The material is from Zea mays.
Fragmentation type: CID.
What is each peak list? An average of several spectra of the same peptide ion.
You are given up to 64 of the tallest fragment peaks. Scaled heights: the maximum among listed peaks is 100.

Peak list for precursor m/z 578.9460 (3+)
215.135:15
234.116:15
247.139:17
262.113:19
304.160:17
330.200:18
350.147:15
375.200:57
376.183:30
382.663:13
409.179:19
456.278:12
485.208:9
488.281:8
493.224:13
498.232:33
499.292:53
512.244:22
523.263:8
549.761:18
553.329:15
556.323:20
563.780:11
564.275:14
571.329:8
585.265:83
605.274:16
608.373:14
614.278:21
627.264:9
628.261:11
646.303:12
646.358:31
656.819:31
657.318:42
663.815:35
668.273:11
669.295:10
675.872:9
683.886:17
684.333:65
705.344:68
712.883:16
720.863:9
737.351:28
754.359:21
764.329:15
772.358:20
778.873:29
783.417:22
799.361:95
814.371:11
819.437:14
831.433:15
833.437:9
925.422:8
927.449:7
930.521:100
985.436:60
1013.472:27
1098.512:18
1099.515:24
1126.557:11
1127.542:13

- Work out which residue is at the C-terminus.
  The residue is arginine (R).

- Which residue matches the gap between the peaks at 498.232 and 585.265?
  The residue mass of serine (S) is 87.032, which matches the gap of 87.033.

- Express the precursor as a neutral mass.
  1733.816 Da, from (m/z − 1.00728) × 3.

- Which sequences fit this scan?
  NFFVELWDVSGHER (confidence 99%)

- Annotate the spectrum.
  * 234.116 = a2
* 262.113 = b2
* 304.160 = y2
* 376.183 = int(FVE)
* 409.179 = b3
* 493.224 = y8 2+
* 498.232 = y4
* 549.761 = y9 2+
* 585.265 = y5
* 605.274 = y10-H2O 2+
* 614.278 = y10 2+
* 663.815 = y11 2+
* 684.333 = y6
* 737.351 = y12 2+
* 799.361 = y7
* 985.436 = y8
* 1098.512 = y9
* 1099.515 = y9 isotope

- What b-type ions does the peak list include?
  b2 and b3.

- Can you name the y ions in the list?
  y2, y4, y5, y6, y7, y8, y9, y10, y11 and y12.